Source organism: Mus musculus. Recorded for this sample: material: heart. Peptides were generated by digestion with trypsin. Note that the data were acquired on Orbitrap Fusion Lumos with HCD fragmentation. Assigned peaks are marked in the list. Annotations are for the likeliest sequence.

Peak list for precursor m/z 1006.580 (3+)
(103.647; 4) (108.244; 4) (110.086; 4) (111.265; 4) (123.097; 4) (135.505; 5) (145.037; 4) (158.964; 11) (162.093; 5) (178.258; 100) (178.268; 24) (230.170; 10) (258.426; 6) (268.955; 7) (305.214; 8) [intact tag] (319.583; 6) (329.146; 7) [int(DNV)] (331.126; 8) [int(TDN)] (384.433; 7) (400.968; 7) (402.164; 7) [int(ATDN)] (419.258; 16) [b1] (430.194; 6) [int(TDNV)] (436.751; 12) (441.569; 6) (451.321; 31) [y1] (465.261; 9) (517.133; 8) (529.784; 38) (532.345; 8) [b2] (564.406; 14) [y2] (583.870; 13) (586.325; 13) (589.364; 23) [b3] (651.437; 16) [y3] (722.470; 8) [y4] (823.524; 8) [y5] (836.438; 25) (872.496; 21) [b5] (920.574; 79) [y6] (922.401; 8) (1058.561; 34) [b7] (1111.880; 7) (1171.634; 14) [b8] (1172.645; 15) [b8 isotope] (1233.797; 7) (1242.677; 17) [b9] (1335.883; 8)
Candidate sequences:
#1 (+304.21)-NLGPWGELATDNVILTVPTASLK(+304.21) 99%
Modifications: a TMTpro tag on the N-terminus and a TMTpro tag on K23; Calculated monoisotopic mass: 3016.7094 Da; Matched intensity: 48%; Cleavages seen: 13 of 22; Protein match: TRPM8 channel-associated factor 2 (Tcaf2, Q921K8); Taxon: Mus musculus; Residues the ladder does not order: P4-W5, G6-E7, T10-V17